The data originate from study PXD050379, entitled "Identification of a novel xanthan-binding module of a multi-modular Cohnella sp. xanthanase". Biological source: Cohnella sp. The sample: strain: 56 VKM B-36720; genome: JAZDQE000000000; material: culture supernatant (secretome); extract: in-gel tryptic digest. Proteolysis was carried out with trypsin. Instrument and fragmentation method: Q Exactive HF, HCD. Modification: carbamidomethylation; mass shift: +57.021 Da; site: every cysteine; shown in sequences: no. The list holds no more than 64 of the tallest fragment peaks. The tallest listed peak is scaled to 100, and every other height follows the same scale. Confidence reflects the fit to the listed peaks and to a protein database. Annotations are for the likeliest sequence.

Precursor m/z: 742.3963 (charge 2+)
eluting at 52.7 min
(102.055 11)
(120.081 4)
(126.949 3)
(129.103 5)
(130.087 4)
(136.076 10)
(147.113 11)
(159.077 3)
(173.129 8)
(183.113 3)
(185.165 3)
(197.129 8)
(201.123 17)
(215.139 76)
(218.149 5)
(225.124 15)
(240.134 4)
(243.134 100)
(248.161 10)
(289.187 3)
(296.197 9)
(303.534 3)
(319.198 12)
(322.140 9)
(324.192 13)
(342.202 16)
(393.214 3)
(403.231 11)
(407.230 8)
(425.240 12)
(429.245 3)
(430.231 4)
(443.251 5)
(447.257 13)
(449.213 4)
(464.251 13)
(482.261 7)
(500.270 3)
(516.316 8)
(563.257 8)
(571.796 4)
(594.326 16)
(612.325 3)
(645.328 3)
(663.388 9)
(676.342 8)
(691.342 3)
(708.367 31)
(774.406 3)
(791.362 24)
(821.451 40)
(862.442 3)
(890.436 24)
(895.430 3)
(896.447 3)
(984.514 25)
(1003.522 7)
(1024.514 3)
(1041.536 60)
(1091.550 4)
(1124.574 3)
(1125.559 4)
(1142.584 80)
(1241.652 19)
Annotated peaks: 147.113 -> y1 +K | 248.161 -> y2 +T | 319.198 -> y3 +A | 447.257 -> y4 +Q | 594.326 -> y5 +F | 708.367 -> y6 +N | 821.451 -> y7 +L | 984.514 -> y8 +Y | 1041.536 -> y9 +G | 1142.584 -> y10 +T | 571.796 -> y10++ | 1241.652 -> y11 +V | 243.134 -> b2 +EL | 342.202 -> b3 +V | 443.251 -> b4 +T | 500.270 -> b5 +G | 129.103 -> y1-H2O | 130.087 -> y1-NH3 | 429.245 -> y4-H2O | 430.231 -> y4-NH3 | 691.342 -> y6-NH3 | 1024.514 -> y9-NH3 | 1124.574 -> y10-H2O | 1125.559 -> y10-NH3 | 612.325 -> y11-H2O++ | 225.124 -> b2-H2O | 324.192 -> b3-H2O | 425.240 -> b4-H2O | 482.261 -> b5-H2O | 645.328 -> b6-H2O | 102.055 -> a1 | 215.139 -> a2 | 159.077 -> internal-TG | 173.129 -> internal-VT-CO | 183.113 -> internal-VT-H2O | 201.123 -> internal-VT | 322.140 -> internal-TGY | 120.081 -> immonium F | 136.076 -> immonium Y
Peptide: ELVTGYLNFQATK - high, 99%
Modifications: none | Formula: C68H106N16O21 | Monoisotopic mass: 1482.7718 Da | Error: +4.2 ppm | Intensity explained: 79% | From protein: Peptide ABC transporter substrate-binding protein (KB449_21935, A0ABT6TL90) | Location: 314-326 | Precursor neutral mass: 1482.778 Da | Stretches of unproven order: E1-L2